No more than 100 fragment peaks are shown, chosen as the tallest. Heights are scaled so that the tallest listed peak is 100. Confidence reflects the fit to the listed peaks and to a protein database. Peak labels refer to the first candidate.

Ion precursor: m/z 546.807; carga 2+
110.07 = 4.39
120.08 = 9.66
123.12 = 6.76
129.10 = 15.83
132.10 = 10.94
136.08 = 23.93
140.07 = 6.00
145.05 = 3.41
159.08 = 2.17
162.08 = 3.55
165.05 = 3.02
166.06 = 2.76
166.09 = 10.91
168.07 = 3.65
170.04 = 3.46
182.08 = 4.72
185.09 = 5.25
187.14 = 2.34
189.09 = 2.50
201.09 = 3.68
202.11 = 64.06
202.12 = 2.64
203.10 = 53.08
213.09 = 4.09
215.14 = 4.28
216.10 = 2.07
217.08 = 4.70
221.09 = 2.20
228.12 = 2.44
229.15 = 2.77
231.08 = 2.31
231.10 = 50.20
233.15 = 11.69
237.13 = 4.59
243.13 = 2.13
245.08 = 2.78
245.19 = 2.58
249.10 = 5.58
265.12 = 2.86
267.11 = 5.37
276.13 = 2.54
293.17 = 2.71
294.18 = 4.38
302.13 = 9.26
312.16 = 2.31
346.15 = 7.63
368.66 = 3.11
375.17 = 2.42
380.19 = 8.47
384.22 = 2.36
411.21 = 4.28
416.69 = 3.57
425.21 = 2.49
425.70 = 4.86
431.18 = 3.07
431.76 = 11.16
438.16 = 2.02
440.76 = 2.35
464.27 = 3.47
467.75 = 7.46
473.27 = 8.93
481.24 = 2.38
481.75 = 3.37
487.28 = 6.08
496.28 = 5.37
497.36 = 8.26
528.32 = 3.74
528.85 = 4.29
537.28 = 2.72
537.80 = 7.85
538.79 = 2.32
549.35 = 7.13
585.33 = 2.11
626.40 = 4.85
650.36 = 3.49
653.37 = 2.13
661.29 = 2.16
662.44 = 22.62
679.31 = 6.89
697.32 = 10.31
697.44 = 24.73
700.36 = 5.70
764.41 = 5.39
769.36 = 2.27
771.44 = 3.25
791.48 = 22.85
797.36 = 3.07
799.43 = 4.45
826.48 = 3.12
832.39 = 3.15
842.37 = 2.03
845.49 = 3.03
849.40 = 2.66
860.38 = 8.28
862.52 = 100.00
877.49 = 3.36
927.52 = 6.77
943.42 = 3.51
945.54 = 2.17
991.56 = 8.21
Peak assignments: [(166.09, "y1 +F"), (294.18, "y2 +K"), (549.35, "y4 +RV"), (662.44, "y5 +L"), (791.48, "y6 +E"), (862.52, "y7 +A"), (431.76, "y7++"), (991.56, "y8 +E"), (496.28, "y8++"), (231.10, "b2 +TE"), (302.13, "b3 +A"), (431.18, "b4 +E"), (700.36, "b6 +LR"), (799.43, "b7 +V"), (927.52, "b8 +K"), (464.27, "b8++"), (845.49, "y7-NH3"), (487.28, "y8-H2O++"), (213.09, "b2-H2O"), (203.10, "a2"), (771.44, "a7"), (537.80, "p-H2O++"), (201.09, "internal EA"), (215.14, "internal EL-CO"), (243.13, "internal EL"), (497.36, "internal LRVK"), (120.08, "Imm-F")]
Plausible peptides: {"TEAELRVKF": 0.99}
Backbone bonds with an ion: 8 of 8 | Source protein: Conserved oligomeric Golgi complex subunit 8 (COG8, Q96MW5) | Species: Homo sapiens | Neutral mass: 1091.599 Da | Order not fixed by the main ion series: none
Probable second peptide in the scan: EHITSEYTL, 2+, precursor 546.76. Ions: y1 132.10, y2 233.15, b2 267.11, b3 380.19, b4 481.24, b6 697.32, b7 860.38

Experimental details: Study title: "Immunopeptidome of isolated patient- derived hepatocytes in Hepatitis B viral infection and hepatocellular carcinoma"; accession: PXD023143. In terms of species, the sample is from Homo sapiens. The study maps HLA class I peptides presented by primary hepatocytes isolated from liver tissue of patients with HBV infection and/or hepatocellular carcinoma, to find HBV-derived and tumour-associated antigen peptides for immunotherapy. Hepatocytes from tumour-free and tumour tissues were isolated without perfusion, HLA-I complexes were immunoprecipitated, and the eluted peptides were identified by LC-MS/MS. Sample details: extract: HLA-I bound peptides (immunoprecipitation). Take into account that no protease digestion was applied to these peptides. Mass spectrometer Orbitrap Fusion Lumos, fragmentation HCD.